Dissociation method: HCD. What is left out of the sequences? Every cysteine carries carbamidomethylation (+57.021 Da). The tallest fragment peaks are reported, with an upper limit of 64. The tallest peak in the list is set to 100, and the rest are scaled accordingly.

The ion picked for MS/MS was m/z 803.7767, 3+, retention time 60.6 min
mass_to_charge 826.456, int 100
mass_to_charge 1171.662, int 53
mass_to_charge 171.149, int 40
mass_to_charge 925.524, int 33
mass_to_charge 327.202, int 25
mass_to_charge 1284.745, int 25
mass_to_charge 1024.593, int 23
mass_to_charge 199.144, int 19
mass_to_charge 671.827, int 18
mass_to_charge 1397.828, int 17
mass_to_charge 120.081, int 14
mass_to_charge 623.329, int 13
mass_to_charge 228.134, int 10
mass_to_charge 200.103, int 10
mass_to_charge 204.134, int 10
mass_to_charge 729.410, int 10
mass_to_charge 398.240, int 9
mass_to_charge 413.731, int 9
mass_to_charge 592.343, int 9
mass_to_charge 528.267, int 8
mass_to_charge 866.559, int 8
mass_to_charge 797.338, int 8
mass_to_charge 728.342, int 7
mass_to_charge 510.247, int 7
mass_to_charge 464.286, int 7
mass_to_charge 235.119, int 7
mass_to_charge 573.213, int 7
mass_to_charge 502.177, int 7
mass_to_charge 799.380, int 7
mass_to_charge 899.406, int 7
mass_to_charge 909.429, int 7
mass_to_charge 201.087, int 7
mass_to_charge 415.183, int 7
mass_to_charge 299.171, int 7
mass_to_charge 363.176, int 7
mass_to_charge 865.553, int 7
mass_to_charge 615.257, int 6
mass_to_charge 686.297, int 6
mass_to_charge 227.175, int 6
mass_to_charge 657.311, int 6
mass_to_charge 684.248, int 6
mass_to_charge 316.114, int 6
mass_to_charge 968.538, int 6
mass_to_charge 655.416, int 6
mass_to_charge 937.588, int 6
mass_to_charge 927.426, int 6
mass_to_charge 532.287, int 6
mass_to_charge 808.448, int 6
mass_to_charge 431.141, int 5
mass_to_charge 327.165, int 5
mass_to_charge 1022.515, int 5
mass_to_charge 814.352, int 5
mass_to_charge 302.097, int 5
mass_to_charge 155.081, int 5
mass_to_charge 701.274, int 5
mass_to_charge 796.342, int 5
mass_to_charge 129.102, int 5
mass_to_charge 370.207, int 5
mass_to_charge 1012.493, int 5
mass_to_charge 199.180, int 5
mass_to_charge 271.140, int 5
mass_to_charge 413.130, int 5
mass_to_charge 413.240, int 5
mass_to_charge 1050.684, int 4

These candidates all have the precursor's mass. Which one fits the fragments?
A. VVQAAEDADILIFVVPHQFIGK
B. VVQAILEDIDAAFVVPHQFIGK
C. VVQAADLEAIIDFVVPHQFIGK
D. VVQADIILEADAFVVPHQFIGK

Option A: VVQAAEDADILIFVVPHQFIGK. Per candidate, the matched b and y ions number 16 for A, 12 for B, 12 for C and 12 for D.

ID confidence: high
Matched peaks: y2 = 204.134, y4 = 464.286, y5 = 592.343, y6 = 729.410, y7 = 826.456, y7(2+) = 413.731, y8 = 925.524, y9 = 1024.593, y10 = 1171.662, y11 = 1284.745, y12 = 1397.828, b2 = 199.144, b3 = 327.202, b4 = 398.240, b9 = 899.406, b10 = 1012.493, y1-H2O = 129.102, a2 = 171.149, IL-CO internal = 199.180, QA internal = 200.103, AE internal = 201.087, IL internal = 227.175, VQ internal = 228.134, PH internal = 235.119, QAA internal = 271.140, VQA internal = 299.171, DAD internal = 302.097, AED internal = 316.114, PHQ internal = 363.176, VQAA internal = 370.207, ADIL internal = 413.240, DADI internal = 415.183, EDAD internal = 431.141, PHQF internal = 510.247, PHQFI internal = 623.329, imm(F) = 120.081